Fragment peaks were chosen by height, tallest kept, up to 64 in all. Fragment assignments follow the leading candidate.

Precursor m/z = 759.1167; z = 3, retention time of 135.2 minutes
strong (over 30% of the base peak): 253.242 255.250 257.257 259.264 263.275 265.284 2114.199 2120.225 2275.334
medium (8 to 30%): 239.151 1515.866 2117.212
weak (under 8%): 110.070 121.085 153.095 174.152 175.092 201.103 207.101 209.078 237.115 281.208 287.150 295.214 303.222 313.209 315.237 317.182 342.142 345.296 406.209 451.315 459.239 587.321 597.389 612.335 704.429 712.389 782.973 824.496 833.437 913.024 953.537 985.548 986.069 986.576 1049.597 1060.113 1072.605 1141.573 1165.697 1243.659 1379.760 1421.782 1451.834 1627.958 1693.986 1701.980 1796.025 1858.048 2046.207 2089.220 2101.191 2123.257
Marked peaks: 451.315 y1, 824.496 y4, 953.537 y5, 1627.958 y8, 1858.048 y10, 597.389 b5++, 1451.834 b7, 782.973 b8++, 1693.986 b9, 913.024 b10++, 2275.334 parent
Candidates, best first: {"[+304.2071]-ITELK[+304.2071]EEIEMK[+304.2071]": 0.90}
Elemental formula: C83[13C]21H178N16[15N]6O30S | Calculated monoisotopic mass: 2274.3327 Da | Bonds covered: 8 of 10 | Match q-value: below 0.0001 | Source protein: Prefoldin subunit 4 (Pfdn4, A0A8C2LU07) | Protein positions: 33-43 | Species: Cricetulus griseus | Precursor neutral mass: 2274.328 Da | Order not fixed by the main ion series: T2-E3, L4-K5

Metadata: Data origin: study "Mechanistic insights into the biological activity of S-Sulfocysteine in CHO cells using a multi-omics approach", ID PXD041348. Species sampled: Cricetulus griseus. Sample conditions: run type: fraction series; strain: CHO-K1 GS; material: cells; extract: tryptic peptides, high pH reversed-phase fraction; fraction: fraction 3. enzyme=trypsin. These spectra were measured on timsTOF Pro.